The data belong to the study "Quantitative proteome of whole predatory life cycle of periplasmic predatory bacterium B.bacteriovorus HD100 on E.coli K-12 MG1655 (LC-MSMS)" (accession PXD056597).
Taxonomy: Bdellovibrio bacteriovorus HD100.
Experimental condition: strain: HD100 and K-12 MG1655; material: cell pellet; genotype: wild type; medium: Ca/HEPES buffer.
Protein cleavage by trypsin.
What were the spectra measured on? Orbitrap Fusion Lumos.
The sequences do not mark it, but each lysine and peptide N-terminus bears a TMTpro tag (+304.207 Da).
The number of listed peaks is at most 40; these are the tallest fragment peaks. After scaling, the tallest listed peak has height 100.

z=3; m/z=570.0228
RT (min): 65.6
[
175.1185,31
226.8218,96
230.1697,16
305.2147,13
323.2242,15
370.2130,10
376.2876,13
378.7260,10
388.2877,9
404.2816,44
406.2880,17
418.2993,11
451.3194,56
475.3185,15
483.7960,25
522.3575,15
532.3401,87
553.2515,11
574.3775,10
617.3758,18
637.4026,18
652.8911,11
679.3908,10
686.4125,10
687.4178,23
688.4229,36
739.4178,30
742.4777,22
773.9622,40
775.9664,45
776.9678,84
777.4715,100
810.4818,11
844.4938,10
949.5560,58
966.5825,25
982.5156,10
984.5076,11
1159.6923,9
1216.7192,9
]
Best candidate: VAGPIPLPTRINR
ID confidence: 0.99
Alternative assignments: n/a
Mods: only the fixed ones; Backbone bonds with an ion: 6 of 12; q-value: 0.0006; From protein: Small ribosomal subunit protein uS10 (rpsJ, Q6MJ14); Position in protein: 36-48; Organism: Bdellovibrio bacteriovorus; Neutral mass: 1707.047 Da
Assignments: 175.1185 [y_1]; 378.7260 [y_6^2]; 966.5825 [y_8]; 483.7960 [y_8^2]; 617.3758 [y_11^2]; 652.8911 [y_12^2]; 404.2816 [b_1]; 475.3185 [b_2]; 532.3401 [b_3]; 742.4777 [b_5]; 739.4178 [y_6-NH3]; 370.2130 [y_6-NH3^2]; 949.5560 [y_8-NH3]; 1159.6923 [y_10-NH3]; 1216.7192 [y_11-NH3]; 376.2876 [a_1]; 305.2147 [intact tag]